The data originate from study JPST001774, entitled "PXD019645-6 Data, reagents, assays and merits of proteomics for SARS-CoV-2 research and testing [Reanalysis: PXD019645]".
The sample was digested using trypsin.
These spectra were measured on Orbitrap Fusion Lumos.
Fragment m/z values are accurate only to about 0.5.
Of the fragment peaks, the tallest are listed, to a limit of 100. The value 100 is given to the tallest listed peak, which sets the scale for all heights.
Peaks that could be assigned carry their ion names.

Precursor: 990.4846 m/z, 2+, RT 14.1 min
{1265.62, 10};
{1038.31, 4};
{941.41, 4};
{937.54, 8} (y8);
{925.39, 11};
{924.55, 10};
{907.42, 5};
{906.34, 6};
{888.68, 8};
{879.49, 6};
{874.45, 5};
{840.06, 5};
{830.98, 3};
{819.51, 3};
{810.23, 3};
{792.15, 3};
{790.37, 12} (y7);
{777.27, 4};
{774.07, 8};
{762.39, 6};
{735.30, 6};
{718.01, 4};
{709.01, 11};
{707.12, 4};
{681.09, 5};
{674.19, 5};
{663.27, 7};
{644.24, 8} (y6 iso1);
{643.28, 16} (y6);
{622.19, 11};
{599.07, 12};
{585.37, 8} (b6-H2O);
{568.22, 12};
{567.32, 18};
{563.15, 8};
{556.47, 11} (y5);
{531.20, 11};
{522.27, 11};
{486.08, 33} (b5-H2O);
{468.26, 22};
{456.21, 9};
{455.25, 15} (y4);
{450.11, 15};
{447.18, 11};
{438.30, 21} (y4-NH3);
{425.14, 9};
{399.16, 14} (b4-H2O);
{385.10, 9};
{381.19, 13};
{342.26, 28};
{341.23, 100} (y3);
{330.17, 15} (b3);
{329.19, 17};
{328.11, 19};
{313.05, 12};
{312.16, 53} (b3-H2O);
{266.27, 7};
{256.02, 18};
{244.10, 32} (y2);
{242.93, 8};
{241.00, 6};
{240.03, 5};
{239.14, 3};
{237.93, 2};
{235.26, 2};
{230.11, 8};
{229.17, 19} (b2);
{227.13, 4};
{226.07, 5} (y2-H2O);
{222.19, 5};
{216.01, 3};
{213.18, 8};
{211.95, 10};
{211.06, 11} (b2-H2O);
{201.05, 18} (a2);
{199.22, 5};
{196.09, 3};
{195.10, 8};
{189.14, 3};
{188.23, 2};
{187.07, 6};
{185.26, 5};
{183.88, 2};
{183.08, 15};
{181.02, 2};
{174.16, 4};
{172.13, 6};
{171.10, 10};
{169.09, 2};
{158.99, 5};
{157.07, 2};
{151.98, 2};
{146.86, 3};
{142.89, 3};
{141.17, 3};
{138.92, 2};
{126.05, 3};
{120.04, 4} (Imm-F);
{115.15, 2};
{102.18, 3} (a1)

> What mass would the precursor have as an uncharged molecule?
1978.955 Da. Working: subtract the proton mass 1.00728 from the m/z, then multiply by 2.

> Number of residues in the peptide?
Length: 18 residues.

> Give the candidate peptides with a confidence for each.
EVTSSVLPDDFFSTNPPK (near certain, 99%)

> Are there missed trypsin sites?
Missed sites: 0.

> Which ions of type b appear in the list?
b2 and b3.

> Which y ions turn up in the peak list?
y2, y3, y4, y5, y6, y7 and y8.

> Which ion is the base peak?
The peak at m/z 341.23 is assigned to y3, which represents the last 3 residues (PPK), charge 1+.